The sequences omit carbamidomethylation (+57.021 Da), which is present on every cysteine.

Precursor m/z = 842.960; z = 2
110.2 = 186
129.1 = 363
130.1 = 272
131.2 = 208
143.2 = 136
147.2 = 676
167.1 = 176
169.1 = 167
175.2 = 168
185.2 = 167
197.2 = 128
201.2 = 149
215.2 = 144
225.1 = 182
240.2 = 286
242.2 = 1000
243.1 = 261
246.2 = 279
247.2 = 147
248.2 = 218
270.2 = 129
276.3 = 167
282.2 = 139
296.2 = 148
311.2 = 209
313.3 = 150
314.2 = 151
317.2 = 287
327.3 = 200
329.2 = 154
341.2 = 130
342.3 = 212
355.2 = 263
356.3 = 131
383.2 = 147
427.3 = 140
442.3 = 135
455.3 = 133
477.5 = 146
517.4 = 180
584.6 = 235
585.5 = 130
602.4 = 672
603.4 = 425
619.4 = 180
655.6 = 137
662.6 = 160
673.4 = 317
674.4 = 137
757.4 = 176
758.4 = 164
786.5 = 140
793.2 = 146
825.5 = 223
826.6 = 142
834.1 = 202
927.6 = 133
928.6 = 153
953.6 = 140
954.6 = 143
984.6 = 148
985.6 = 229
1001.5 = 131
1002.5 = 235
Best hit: IQIAEQSQ[+0.9840]LAPASVTK
Certainty: 40%
Other possibilities: IQIAEQ[+0.9840]SQLAPASVTK - 30%; IQ[+0.9840]IAEQSQLAPASVTK - 20%
Same sequence; the site is what is uncertain.
Measured neutral mass: 1683.905 Da
Assigned peaks for the first candidate:
110.2 = 186 unknown
129.1 = 363 y(1)-H2O
130.1 = 272 unknown
131.2 = 208 unknown
143.2 = 136 unknown
147.2 = 676 y(1)
167.1 = 176 unknown
169.1 = 167 unknown
175.2 = 168 unknown
185.2 = 167 unknown
197.2 = 128 unknown
201.2 = 149 unknown
215.2 = 144 unknown
225.1 = 182 b(2)-NH3
240.2 = 286 unknown
242.2 = 1000 b(2)
243.1 = 261 unknown
246.2 = 279 unknown
247.2 = 147 unknown
248.2 = 218 y(2)
270.2 = 129 unknown
276.3 = 167 unknown
282.2 = 139 unknown
296.2 = 148 unknown
311.2 = 209 unknown
313.3 = 150 unknown
314.2 = 151 unknown
317.2 = 287 unknown
327.3 = 200 a(3)
329.2 = 154 unknown
341.2 = 130 unknown
342.3 = 212 unknown
355.2 = 263 b(3)
356.3 = 131 unknown
383.2 = 147 unknown
427.3 = 140 unknown
442.3 = 135 unknown
455.3 = 133 unknown
477.5 = 146 unknown
517.4 = 180 unknown
584.6 = 235 unknown
585.5 = 130 unknown
602.4 = 672 y(6)
603.4 = 425 unknown
619.4 = 180 unknown
655.6 = 137 unknown
662.6 = 160 unknown
673.4 = 317 y(7)
674.4 = 137 y(7) M+1
757.4 = 176 unknown
758.4 = 164 unknown
786.5 = 140 y(8)
793.2 = 146 unknown
825.5 = 223 unknown
826.6 = 142 unknown
834.1 = 202 p-H2O(2+)
927.6 = 133 unknown
928.6 = 153 unknown
953.6 = 140 unknown
954.6 = 143 unknown
984.6 = 148 y(10)-H2O or a(9)
985.6 = 229 y(10)-NH3
1001.5 = 131 unknown
1002.5 = 235 y(10)

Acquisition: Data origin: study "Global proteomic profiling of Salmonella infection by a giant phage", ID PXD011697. Sample source (organism): Salmonella phage SPN3US. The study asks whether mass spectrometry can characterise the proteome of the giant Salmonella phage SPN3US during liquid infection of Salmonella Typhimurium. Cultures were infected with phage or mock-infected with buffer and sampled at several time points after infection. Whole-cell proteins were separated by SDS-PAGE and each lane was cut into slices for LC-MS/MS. Sample conditions: material: cells; medium: M9CA medium with glucose. The protein sample was treated with trypsin for digestion. The instrument in this experiment was Orbitrap Fusion Lumos. Fragments were measured at unit resolution, so match them within 0.5 m/z.